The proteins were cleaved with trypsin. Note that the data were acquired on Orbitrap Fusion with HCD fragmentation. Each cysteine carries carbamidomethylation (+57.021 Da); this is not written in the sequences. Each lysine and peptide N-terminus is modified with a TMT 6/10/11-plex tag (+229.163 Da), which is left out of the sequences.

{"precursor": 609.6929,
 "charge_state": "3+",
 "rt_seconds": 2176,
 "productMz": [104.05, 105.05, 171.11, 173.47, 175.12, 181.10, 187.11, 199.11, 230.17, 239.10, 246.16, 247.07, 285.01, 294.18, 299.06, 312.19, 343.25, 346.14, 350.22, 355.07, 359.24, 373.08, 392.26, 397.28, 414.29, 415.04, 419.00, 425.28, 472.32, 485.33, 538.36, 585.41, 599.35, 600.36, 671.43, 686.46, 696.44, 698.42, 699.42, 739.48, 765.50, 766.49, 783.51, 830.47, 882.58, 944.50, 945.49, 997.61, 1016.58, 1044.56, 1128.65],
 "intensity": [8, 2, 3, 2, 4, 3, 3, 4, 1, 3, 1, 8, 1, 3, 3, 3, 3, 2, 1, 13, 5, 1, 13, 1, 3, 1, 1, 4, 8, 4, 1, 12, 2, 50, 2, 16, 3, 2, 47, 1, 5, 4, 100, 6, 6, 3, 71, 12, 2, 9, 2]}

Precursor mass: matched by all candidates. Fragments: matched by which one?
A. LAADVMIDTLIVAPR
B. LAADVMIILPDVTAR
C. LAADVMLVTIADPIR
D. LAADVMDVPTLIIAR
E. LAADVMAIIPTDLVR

Candidate D. The matched b and y ions number 9 for A, 10 for B, 9 for C, 19 for D and 9 for E.

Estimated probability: 0.99
Ions assigned: y(7) 783.51, b(7) 945.49, b(4) 600.36, b(5) 699.42, y(6) 686.46, y(7)²⁺ 392.26, y(5) 585.41, y(9) 997.61, b(8) 1044.56, y(4) 472.32, internal MD 247.07, imm M 104.05, y(8) 882.58, b(6) 830.47, y(3) 359.24, y(7)-H2O 765.50, b(3) 485.33, y(1) 175.12, internal PT 199.11, y(7)-NH3 766.49, internal PTLI 425.28, b(2) 414.29, internal PTL 312.19, internal PT-CO 171.11, b(1) 343.25, internal PTL-H2O 294.18, internal PT-H2O 181.10, internal DVM 346.14, a(5) 671.43, y(10) 1128.65, y(2) 246.16, tag ion 230.17, internal PTLII 538.36